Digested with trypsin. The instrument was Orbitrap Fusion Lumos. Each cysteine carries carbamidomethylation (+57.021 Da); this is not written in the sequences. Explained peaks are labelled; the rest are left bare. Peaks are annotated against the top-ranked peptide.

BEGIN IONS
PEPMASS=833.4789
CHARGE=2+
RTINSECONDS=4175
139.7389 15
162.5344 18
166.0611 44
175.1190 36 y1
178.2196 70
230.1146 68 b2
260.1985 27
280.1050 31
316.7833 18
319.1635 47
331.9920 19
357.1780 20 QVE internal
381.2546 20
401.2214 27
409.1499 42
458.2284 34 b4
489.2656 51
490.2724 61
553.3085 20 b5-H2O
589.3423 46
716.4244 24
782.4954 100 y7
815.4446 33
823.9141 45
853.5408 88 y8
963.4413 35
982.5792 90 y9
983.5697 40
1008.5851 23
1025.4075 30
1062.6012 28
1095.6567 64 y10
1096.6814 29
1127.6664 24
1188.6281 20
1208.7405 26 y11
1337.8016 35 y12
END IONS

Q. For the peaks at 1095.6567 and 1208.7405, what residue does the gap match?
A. The spacing comes out at 113.0838. That corresponds to leucine or isoleucine (L/I), residue mass 113.0841.

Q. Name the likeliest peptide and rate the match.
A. TQVELLEAPTPALKR
Confidence in the match: secure
Close rivals: none found

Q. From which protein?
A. Glycogen [starch] synthase, muscle (GYS1, P13807), residues 75 to 89.